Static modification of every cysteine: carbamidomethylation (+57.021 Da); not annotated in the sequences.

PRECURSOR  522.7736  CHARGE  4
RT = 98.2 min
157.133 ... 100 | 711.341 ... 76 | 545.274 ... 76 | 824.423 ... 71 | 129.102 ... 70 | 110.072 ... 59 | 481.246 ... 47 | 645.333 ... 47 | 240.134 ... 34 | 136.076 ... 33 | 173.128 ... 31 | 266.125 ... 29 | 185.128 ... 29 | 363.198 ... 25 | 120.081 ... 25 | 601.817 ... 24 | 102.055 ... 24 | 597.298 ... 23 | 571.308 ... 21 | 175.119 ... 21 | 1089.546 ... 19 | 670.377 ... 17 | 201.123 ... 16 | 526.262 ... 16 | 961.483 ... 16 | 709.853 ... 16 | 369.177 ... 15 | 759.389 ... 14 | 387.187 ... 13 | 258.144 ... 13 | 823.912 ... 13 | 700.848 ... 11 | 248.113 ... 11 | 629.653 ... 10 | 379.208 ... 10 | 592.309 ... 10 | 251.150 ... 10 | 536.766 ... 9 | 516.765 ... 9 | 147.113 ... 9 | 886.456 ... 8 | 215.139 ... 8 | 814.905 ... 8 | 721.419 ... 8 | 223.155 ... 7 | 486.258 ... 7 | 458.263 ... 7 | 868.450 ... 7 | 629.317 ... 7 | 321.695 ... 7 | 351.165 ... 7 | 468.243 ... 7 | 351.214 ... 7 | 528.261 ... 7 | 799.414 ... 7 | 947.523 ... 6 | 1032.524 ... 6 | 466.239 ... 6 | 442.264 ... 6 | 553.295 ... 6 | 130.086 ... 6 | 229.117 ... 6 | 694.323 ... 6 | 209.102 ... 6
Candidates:
1) ALEKEVESIGAHLNAYSTR, probability 99%
Mods: none
Chemical formula: C90H146N26O31
Theoretical neutral mass: 2087.0647 Da
Share of listed intensity explained: 83%
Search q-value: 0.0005
From protein: Cytochrome b-c1 complex subunit 1, mitochondrial (Uqcrc1, Q9CZ13)
Position in protein: 108-126
Cleavage: one end was not made by the enzyme
Residues whose order the peaks leave open: A1-L2, S17-T18
Assigned peaks:
m/z 175.119: y1 +R
m/z 363.198: y3 +ST
m/z 526.262: y4 +Y
m/z 597.298: y5 +A
m/z 711.341: y6 +N
m/z 824.423: y7 +L
m/z 961.483: y8 +H
m/z 481.246: y8^2+
m/z 1032.524: y9 +A
m/z 516.765: y9^2+
m/z 1089.546: y10 +G
m/z 545.274: y10^2+
m/z 601.817: y11^2+ +I
m/z 645.333: y12^2+ +S
m/z 709.853: y13^2+ +E
m/z 759.389: y14^2+ +V
m/z 823.912: y15^2+ +E
m/z 592.309: y16^3+ +K
m/z 185.128: b2 +AL
m/z 442.264: b4 +EK
m/z 571.308: b5 +E
m/z 670.377: b6 +V
m/z 799.414: b7 +E
m/z 886.456: b8 +S
m/z 536.766: y10-NH3^2+
m/z 700.848: y13-H2O^2+
m/z 814.905: y15-H2O^2+
m/z 553.295: b5-H2O
m/z 157.133: a2
m/z 173.128: int. SI-CO
m/z 201.123: int. SI
m/z 209.102: int. AH
m/z 223.155: int. HL-CO
m/z 229.117: int. EV
m/z 240.134: int. EK-H2O
m/z 251.150: int. HL
m/z 258.144: int. EK
m/z 266.125: int. GAH
m/z 369.177: int. EKE-H2O
m/z 379.208: int. IGAH
m/z 387.187: int. EKE
m/z 486.258: int. EKEV
m/z 102.055: imm. E
m/z 110.072: imm. H
m/z 136.076: imm. Y

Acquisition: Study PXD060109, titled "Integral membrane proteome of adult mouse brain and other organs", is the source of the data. Sample source (organism): Mus musculus. Experimental condition: genotype: wild type; material: heart; extract: integral membrane fraction (carbonate-extracted); time: adult. The sample was digested using trypsin.